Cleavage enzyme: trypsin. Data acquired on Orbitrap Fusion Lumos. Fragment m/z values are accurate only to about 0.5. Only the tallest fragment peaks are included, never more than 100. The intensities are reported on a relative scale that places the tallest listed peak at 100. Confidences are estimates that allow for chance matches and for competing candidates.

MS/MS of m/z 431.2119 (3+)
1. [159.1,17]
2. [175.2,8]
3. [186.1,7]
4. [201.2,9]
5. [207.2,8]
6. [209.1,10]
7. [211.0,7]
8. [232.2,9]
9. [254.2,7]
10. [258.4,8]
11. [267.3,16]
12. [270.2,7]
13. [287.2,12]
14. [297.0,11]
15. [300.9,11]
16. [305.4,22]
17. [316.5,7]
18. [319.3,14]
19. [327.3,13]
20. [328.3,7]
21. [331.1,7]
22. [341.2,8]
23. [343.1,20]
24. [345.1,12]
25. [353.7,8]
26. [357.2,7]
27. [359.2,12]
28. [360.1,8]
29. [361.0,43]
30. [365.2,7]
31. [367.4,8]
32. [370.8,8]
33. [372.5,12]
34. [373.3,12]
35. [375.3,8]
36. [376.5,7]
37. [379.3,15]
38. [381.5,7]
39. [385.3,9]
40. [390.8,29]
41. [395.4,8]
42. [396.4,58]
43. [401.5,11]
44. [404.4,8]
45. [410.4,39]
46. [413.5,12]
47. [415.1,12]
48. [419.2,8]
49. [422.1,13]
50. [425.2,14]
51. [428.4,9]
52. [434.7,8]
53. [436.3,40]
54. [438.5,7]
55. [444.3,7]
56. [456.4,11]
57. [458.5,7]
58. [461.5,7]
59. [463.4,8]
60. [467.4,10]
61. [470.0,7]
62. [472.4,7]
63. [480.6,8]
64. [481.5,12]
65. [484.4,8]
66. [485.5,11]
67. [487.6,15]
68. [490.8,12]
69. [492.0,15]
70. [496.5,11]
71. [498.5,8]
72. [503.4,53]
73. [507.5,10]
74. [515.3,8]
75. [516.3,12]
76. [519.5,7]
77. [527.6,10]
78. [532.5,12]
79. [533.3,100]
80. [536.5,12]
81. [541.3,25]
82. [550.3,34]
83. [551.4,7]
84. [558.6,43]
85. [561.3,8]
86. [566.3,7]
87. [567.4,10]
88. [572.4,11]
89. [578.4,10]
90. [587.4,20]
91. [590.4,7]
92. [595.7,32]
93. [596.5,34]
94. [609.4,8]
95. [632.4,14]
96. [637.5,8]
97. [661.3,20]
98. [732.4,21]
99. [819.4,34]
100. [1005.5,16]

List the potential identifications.
1. TGQWSAKPTC[Carbamidomethyl]R 0.99

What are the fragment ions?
[(175.2, "y1"), (270.2, "b3-NH3"), (287.2, "b3"), (331.1, "y5 2+"), (410.4, "y7 2+"), (419.2, "y3-NH3"), (436.3, "y3"), (503.4, "y8 2+"), (515.3, "y4-H2O"), (533.3, "y4"), (550.3, "b10-H2O 2+"), (567.4, "y9 2+"), (595.7, "y10 2+"), (661.3, "y5"), (732.4, "y6"), (819.4, "y7"), (1005.5, "y8")]

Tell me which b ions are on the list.
b3.

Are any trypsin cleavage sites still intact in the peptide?
No missed sites.

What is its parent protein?
Beta-2-glycoprotein 1 (APOH, A0A6J0US67), residues 251 to 261.

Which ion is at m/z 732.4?
That peak, m/z 732.4, is y6: the last 6 residues (AKPTCR), charge 1+.